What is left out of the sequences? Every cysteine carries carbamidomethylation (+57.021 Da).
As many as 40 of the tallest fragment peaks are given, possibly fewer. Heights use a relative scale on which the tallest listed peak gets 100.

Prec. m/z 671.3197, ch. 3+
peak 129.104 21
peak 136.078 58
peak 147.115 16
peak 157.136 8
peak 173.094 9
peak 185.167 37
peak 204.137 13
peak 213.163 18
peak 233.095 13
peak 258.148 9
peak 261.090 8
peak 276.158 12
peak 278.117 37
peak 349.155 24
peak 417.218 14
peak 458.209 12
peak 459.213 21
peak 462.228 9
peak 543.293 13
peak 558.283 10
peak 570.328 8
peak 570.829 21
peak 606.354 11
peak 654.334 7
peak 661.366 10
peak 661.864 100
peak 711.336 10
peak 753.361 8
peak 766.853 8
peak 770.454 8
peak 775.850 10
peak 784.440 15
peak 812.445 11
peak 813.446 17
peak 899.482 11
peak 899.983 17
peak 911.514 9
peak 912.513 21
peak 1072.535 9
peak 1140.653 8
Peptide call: YNAIEGEYCQIQTTHGK
Assignment confidence: 99%
Elemental formula: C86H130N24O30S; Calculated monoisotopic mass: 2010.9105 Da; Precursor error: +13.3 ppm; Explained intensity: 37%; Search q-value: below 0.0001; Measured neutral mass: 2010.937 Da
Annotation: 129.10 y1-H2O+, 136.08 Imm-Y, 147.12 y1+, 204.14 y2+, 261.09 b2-NH3+, 278.12 b2+, 349.16 b3+, 543.29 y5+, 654.33 y6-NH3+, 711.34 y12++, 766.85 y13-H2O++, 775.85 y13++, 784.44 y7+, 1072.54 y9+

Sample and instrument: Conditions of this sample: material: bacterial cells; medium: meat simulation medium; time: exponential growth phase. Enzyme: trypsin. Fragmentation was carried out by HCD, with Q Exactive HF-X as the instrument.